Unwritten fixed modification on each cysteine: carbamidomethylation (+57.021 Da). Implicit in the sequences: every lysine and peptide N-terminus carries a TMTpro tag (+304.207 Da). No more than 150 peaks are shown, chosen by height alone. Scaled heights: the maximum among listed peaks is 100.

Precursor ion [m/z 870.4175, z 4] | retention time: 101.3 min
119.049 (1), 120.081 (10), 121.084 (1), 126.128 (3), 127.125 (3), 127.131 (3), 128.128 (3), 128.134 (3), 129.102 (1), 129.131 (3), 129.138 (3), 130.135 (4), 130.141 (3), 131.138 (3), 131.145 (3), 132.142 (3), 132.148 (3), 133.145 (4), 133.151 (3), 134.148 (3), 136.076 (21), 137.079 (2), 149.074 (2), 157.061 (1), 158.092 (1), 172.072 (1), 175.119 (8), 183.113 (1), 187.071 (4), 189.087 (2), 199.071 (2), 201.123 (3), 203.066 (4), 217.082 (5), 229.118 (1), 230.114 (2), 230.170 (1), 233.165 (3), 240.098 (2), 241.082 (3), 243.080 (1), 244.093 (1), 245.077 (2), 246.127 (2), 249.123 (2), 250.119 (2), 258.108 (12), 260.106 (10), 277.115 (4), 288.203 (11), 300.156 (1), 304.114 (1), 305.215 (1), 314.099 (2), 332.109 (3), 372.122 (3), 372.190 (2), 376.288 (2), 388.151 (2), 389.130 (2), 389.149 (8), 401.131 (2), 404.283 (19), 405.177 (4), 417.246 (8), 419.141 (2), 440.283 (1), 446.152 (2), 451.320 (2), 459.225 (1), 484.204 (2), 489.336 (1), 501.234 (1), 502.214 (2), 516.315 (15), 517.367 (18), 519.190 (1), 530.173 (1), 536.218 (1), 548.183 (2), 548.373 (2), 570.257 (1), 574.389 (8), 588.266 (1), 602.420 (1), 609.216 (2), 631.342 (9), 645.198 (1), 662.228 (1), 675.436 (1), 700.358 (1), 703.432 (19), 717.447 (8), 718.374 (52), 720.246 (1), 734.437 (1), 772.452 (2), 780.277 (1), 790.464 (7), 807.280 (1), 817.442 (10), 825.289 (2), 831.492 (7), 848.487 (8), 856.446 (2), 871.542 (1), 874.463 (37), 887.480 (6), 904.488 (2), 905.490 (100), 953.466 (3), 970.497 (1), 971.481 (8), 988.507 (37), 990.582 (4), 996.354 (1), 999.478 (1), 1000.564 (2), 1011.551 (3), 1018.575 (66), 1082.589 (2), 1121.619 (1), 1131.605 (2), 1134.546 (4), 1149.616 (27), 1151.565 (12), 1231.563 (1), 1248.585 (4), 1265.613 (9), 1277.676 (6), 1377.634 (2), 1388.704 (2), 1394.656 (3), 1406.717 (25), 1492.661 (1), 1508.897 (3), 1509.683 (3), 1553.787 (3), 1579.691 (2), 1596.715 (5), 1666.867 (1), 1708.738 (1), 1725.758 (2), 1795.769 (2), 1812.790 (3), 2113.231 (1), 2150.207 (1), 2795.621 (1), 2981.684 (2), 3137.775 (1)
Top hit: VIGESDIMQEFLSESDENYNGVSDVELR
Assignment confidence: 99%
Elemental formula: C142[13C]7H233N35[15N]2O56S | Error: -0.3 ppm | Bonds covered: 27 of 27 | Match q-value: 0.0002 | Source protein: Sorting nexin-27 (Snx27, Q8K4V4) | Position in protein: 249-276 | Species: Rattus norvegicus | Precursor neutral mass: 3477.641 Da
Assignments:
* 175.119 = y(1)
* 288.203 = y(2)
* 417.246 = y(3)
* 516.315 = y(4)
* 631.342 = y(5)
* 718.374 = y(6)
* 817.442 = y(7)
* 874.463 = y(8)
* 988.507 = y(9)
* 1151.565 = y(10)
* 1265.613 = y(11)
* 1394.656 = y(12)
* 1509.683 = y(13)
* 1596.715 = y(14)
* 1725.758 = y(15)
* 1812.790 = y(16)
* 404.283 = b(1)
* 517.367 = b(2)
* 574.389 = b(3)
* 703.432 = b(4)
* 790.464 = b(5)
* 905.490 = b(6)
* 1018.575 = b(7)
* 1149.616 = b(8)
* 1277.676 = b(9)
* 1406.717 = b(10)
* 1553.787 = b(11)
* 1666.867 = b(12)
* 158.092 = y(1)-NH3
* 700.358 = y(6)-H2O
* 856.446 = y(8)-H2O
* 970.497 = y(9)-H2O
* 971.481 = y(9)-NH3
* 1134.546 = y(10)-NH3
* 1248.585 = y(11)-NH3
* 1377.634 = y(12)-NH3
* 1492.661 = y(13)-NH3
* 1579.691 = y(14)-NH3
* 1708.738 = y(15)-NH3
* 1795.769 = y(16)-NH3
* 772.452 = b(5)-H2O
* 887.480 = b(6)-H2O
* 1000.564 = b(7)-H2O
* 1131.605 = b(8)-H2O
* 1388.704 = b(10)-H2O
* 376.288 = a(1)
* 675.436 = a(4)
* 990.582 = a(7)
* 1121.619 = a(8)
* 172.072 = int NG
* 183.113 = int LS-H2O
* 187.071 = int GE
* 189.087 = int ES-CO
* 199.071 = int ES-H2O
* 201.123 = int LS
* 203.066 = int SD
* 217.082 = int ES
* 229.118 = int DI
* 230.114 = int QE-CO
* 240.098 = int QE-H2O
* 244.093 = int EN
* 245.077 = int DE
* 258.108 = int QE
* 260.106 = int MQ
* 300.156 = int IGE
* 304.114 = int SES
* 314.099 = int ESD-H2O
* 332.109 = int ESD
* 389.130 = int GESD
* 389.149 = int MQE
* 405.177 = int QEF
* 419.141 = int SESD
* 446.152 = int SDEN
* 536.218 = int MQEF
* 120.081 = Imm-F
* 136.076 = Imm-Y
* 305.215 = cleaved tag
* 126.128 = tag reporter
* 127.125 = tag reporter
* 127.131 = tag reporter
* 128.128 = tag reporter
* 128.134 = tag reporter
* 129.131 = tag reporter
* 129.138 = tag reporter
* 130.135 = tag reporter
* 130.141 = tag reporter
* 131.138 = tag reporter
* 131.145 = tag reporter
* 132.142 = tag reporter
* 132.148 = tag reporter
* 133.145 = tag reporter
* 133.151 = tag reporter
* 134.148 = tag reporter
* 121.084 = Imm-F 13C
* 137.079 = Imm-Y 13C

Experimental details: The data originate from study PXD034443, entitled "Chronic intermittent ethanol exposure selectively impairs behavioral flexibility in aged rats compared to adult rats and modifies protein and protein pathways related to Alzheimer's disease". The analysed material came from Rattus norvegicus. Digested with trypsin. These spectra were measured on Q Exactive HF.